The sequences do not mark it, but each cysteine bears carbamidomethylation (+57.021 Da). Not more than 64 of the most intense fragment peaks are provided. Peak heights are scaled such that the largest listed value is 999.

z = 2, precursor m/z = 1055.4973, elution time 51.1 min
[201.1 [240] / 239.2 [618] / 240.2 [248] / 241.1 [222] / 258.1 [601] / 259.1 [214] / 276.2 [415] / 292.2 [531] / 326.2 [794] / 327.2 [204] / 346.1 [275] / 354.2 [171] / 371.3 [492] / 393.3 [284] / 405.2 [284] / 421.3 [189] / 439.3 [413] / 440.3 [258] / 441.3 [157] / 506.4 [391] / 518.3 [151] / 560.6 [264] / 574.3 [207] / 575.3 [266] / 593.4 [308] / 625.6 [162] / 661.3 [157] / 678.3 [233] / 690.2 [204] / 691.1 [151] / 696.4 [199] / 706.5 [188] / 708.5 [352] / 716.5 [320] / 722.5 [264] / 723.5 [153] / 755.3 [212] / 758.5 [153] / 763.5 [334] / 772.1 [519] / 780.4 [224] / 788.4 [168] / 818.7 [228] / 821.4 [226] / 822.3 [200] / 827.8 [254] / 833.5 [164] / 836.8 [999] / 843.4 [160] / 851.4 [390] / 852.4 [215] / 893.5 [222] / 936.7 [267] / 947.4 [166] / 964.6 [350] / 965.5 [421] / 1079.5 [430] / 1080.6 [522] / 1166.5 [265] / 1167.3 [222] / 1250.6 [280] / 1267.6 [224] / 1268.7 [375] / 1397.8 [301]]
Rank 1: YKTISEELDSTFQELSGY, 99%
Modified residues: none
Molecular formula: C94H140N20O35
Calculated mass: 2108.9790 Da
Error: +0.5 ppm
Share of listed intensity explained: 44%
Bond coverage: 15 of 17
Source protein: Tropomyosin isoforms a/b/d/f (lev-11, Q22866)
Neutral mass: 2108.980 Da
Order taken from the database: Y1-K2, G17-Y18
Assignments:
  326.2 y(3)
  239.2 y(2)
  292.2 b(2)
  772.1 b(13)^2
  1079.5 b(9)
  439.3 y(4)
  506.4 b(4)
  851.4 b(7)
  964.6 b(8)
  593.4 b(5)
  1397.8 b(12)-NH3
  393.3 b(3)
  1250.6 b(11)-NH3
  936.7 b(16)^2 or a(8)
  575.3 b(5)-H2O
  1166.5 b(10)
  722.5 b(6)
  678.3 y(6)-H2O
  1267.6 b(11)
  1167.3 b(10) 13C
  852.4 b(7) 13C
  696.4 y(6)
  421.3 y(4)-H2O
  833.5 b(7)-H2O
  843.4 y(7)
  723.5 b(6) 13C

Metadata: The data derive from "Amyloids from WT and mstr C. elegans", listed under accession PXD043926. The sample derives from Caenorhabditis elegans. Enzyme: trypsin. Tandem mass spectra were obtained on Orbitrap Fusion Lumos by means of HCD fragmentation. Expect fragment mass errors of up to 0.5 m/z.